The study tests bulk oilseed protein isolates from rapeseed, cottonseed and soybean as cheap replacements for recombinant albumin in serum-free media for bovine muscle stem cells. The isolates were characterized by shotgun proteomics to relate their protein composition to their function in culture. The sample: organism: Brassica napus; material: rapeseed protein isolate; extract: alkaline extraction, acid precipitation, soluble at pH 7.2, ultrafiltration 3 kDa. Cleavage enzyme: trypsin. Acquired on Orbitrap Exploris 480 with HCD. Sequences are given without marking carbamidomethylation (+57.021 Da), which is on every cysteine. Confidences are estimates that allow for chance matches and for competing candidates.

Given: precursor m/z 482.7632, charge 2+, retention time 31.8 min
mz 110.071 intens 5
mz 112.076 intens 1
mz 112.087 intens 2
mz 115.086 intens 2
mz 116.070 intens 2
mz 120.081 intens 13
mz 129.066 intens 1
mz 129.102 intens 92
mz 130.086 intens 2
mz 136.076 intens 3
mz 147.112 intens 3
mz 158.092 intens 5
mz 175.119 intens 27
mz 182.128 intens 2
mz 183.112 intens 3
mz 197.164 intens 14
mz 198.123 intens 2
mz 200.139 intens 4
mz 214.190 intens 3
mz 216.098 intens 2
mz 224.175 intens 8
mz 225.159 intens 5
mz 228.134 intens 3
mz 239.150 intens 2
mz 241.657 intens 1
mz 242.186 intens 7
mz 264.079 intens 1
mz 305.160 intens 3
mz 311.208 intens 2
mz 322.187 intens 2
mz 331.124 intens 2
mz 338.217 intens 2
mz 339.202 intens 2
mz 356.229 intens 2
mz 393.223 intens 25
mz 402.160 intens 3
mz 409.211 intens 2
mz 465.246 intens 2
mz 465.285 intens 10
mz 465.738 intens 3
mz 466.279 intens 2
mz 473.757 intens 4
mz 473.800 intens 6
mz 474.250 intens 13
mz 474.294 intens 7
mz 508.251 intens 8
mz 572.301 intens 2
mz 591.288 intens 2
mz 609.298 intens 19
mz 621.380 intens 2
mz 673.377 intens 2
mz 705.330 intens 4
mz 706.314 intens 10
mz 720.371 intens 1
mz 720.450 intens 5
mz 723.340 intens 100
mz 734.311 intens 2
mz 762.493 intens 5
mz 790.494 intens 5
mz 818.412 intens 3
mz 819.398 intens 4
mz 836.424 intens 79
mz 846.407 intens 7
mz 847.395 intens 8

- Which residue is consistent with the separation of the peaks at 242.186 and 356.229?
  The gap is 114.043, which matches asparagine (N), residue mass 114.043.

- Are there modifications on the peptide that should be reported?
  No reportable modification.

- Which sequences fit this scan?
  KLNTDAFR - almost certain

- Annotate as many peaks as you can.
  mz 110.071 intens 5 ?
mz 112.076 intens 1 ?
mz 112.087 intens 2 imm R-NH3
mz 115.086 intens 2 ?
mz 116.070 intens 2 ?
mz 120.081 intens 13 imm F
mz 129.066 intens 1 ?
mz 129.102 intens 92 ?
mz 130.086 intens 2 ?
mz 136.076 intens 3 ?
mz 147.112 intens 3 ?
mz 158.092 intens 5 y1-NH3
mz 175.119 intens 27 y1
mz 182.128 intens 2 ?
mz 183.112 intens 3 ?
mz 197.164 intens 14 ?
mz 198.123 intens 2 ?
mz 200.139 intens 4 internal LN-CO
mz 214.190 intens 3 a2
mz 216.098 intens 2 internal NT
mz 224.175 intens 8 b2-H2O
mz 225.159 intens 5 b2-NH3
mz 228.134 intens 3 internal LN
mz 239.150 intens 2 ?
mz 241.657 intens 1 ?
mz 242.186 intens 7 b2
mz 264.079 intens 1 ?
mz 305.160 intens 3 y2-NH3
mz 311.208 intens 2 ?
mz 322.187 intens 2 y2
mz 331.124 intens 2 internal NTD
mz 338.217 intens 2 b3-H2O
mz 339.202 intens 2 b3-NH3
mz 356.229 intens 2 b3
mz 393.223 intens 25 y3
mz 402.160 intens 3 internal NTDA
mz 409.211 intens 2 ?
mz 465.246 intens 2 ?
mz 465.285 intens 10 ?
mz 465.738 intens 3 ?
mz 466.279 intens 2 ?
mz 473.757 intens 4 p-H2O++
mz 473.800 intens 6 ?
mz 474.250 intens 13 p-NH3++
mz 474.294 intens 7 ?
mz 508.251 intens 8 y4
mz 572.301 intens 2 b5
mz 591.288 intens 2 y5-H2O
mz 609.298 intens 19 y5
mz 621.380 intens 2 ?
mz 673.377 intens 2 ?
mz 705.330 intens 4 y6-H2O
mz 706.314 intens 10 y6-NH3
mz 720.371 intens 1 ?
mz 720.450 intens 5 ?
mz 723.340 intens 100 y6
mz 734.311 intens 2 ?
mz 762.493 intens 5 ?
mz 790.494 intens 5 ?
mz 818.412 intens 3 y7-H2O
mz 819.398 intens 4 y7-NH3
mz 836.424 intens 79 y7
mz 846.407 intens 7 ?
mz 847.395 intens 8 ?

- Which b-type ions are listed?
  b2, b3 and b5.

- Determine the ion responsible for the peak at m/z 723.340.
  Peak m/z 723.340 -> y6: the last 6 residues (NTDAFR), charge 1+.